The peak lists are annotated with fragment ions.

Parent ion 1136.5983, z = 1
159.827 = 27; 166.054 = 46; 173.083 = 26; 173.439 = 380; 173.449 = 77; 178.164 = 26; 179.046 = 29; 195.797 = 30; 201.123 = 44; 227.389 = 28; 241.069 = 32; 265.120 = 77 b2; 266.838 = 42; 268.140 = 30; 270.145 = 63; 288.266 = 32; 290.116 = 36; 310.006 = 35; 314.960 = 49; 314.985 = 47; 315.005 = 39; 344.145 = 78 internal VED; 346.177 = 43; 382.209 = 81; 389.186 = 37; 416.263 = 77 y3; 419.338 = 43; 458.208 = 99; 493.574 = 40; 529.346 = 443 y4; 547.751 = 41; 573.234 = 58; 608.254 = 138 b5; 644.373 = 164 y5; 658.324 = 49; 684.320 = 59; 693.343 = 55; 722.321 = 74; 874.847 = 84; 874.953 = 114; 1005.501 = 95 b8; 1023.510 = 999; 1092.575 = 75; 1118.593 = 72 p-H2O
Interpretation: YTVEDIQRL
ID confidence: 98%
PTMs: none; Theoretical neutral mass: 1135.5873 Da; Cleavages seen: 5 of 8; Measured neutral mass: 1135.591 Da

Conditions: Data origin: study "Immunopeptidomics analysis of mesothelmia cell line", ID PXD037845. Organism: Homo sapiens. Peptides analyzed as is, no protease digest. Tandem mass spectra were obtained on Orbitrap Fusion.